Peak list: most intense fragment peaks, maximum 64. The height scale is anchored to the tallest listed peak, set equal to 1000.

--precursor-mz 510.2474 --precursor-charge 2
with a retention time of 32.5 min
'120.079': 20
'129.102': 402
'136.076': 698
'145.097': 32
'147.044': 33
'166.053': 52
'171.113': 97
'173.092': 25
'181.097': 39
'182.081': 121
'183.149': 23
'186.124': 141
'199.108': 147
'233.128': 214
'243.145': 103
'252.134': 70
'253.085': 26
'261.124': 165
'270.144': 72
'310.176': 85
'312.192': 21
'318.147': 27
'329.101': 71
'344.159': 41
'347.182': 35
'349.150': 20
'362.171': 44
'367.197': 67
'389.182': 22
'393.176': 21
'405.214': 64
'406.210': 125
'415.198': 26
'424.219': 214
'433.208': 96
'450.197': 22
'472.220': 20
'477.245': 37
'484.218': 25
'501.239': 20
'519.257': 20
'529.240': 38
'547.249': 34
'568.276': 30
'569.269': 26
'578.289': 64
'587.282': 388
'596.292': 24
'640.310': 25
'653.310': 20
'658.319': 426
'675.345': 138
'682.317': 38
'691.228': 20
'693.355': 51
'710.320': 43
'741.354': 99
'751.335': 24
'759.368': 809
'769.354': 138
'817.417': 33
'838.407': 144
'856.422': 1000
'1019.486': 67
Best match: YPTAYGGKY (99%)
PTMs: none; Monoisotopic mass: 1018.4760 Da; Error: +4.2 ppm; Matched intensity: 80%; Bond coverage: 8 of 8; Observed mass: 1018.480 Da; Residues the ladder does not order: none
Fragment matches:
136.076	immonium Y
145.097	int. TA-CO
171.113	int. PT-CO
173.092	int. TA
181.097	int. PT-H2O
182.081	y1
186.124	int. GK
199.108	int. PT
233.128	a2
243.145	int. GGK
252.134	int. PTA-H2O
261.124	b2
270.144	int. PTA
310.176	y2
344.159	b3-H2O
349.150	int. AYGG
362.171	b3
367.197	y3
393.176	int. TAYG
405.214	a4
406.210	y4-H2O
415.198	b4-H2O
424.219	y4
433.208	b4
501.239	p-H2O++
547.249	int. PTAYGG
587.282	y5
658.319	y6
682.317	a7
710.320	b7
741.354	y7-H2O
759.368	y7
838.407	b8
856.422	y8
1019.486	p

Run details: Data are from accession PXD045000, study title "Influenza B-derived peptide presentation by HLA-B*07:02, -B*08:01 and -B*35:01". The sample was obtained from Homo sapiens. Conditions of this sample: strain: C1R.B*35:01; material: B-lymphoblastoid cells; genotype: transfected with HLA-B*35:01; treatment: uninfected; extract: HLA class I peptides immunopurified with W6/32 antibody; fraction: pool 1. Digestion protocol: none (no protease). The experiment used Q Exactive as its mass spectrometer.